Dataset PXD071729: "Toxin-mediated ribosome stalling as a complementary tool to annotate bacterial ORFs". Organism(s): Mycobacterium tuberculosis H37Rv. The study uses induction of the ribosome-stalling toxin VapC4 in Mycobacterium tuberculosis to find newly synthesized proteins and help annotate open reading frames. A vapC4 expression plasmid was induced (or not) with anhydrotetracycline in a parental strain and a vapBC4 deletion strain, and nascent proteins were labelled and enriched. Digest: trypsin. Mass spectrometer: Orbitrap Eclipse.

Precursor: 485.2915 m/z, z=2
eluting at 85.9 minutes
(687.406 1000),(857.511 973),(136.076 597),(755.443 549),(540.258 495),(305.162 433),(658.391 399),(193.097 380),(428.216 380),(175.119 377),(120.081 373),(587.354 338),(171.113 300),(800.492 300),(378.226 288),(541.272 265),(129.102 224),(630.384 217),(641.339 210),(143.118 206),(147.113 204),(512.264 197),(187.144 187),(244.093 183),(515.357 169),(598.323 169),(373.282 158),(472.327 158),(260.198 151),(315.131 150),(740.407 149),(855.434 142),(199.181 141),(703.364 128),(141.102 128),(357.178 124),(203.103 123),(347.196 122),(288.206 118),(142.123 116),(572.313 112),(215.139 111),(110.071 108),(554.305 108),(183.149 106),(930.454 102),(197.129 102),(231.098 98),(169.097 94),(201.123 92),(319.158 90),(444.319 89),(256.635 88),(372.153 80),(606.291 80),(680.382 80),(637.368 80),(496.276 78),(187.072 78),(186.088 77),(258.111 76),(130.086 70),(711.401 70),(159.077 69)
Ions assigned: y1 (175.119) | y4 (472.327) | y5 (587.354) | y6 (658.391) | y7 (755.443) | y7++ (378.226) | b2 (215.139) | b2-H2O (197.129) | a2 (187.144)
Peptide call: ITPADLLAR - 99%
Mods: none; Elemental formula: C43H76N12O13; Error: +3.1 ppm; Intensity explained: 19%
Likely co-fragmented peptide: LGLGDAALIK [z=2] - y1 (147.113) | b2 (171.113) | y2 (260.198) | y3 (373.282) | y4 (444.319) | y5 (515.357) | b7 (598.323) | y6 (630.384) | y7 (687.406) | y8 (800.492) | y9 (857.511)